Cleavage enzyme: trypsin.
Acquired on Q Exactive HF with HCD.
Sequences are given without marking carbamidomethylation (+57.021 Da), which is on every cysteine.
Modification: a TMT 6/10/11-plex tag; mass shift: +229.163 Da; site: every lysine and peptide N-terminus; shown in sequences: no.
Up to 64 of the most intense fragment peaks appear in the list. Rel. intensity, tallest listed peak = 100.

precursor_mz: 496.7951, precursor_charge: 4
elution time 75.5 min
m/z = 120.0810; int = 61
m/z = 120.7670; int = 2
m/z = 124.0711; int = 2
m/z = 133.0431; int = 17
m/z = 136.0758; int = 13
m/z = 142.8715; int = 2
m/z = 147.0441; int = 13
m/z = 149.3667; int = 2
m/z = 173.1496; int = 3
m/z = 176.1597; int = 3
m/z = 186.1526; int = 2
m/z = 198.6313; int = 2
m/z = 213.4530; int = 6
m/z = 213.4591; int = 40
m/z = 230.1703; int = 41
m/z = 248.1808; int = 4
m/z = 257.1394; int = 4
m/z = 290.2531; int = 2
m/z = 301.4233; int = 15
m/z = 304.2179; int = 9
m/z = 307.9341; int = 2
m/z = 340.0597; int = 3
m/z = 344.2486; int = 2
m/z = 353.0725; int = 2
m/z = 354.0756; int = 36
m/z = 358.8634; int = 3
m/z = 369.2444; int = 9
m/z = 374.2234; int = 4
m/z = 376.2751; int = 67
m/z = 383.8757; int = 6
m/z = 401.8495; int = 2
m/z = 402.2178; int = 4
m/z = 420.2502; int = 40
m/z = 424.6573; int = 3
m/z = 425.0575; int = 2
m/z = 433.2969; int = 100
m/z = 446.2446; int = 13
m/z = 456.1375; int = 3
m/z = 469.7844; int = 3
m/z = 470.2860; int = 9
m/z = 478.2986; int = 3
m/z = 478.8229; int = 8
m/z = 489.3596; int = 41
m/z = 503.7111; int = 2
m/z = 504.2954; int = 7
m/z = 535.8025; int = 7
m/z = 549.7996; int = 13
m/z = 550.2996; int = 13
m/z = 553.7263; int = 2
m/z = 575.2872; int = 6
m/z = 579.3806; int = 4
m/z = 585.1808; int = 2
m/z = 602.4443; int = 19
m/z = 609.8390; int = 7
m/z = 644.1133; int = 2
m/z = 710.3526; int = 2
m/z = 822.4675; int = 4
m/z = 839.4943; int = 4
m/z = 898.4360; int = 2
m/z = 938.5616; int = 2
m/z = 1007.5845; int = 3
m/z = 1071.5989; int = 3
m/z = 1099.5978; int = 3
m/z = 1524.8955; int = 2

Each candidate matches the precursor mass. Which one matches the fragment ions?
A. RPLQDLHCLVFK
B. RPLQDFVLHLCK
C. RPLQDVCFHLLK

Answer: C

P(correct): 0.99
Annotated peaks: 376.28 (y1); 120.08 (imm(F)); 489.36 (y2); 230.17 (tag ion); 420.25 (b5^2); 602.44 (y3); 133.04 (imm(C(cam))); 550.30 (b7^2 13C); 549.80 (b7^2); 839.49 (b5); 579.38 (b3-NH3); 822.47 (b5-NH3); 469.78 (b6^2); 938.56 (b6)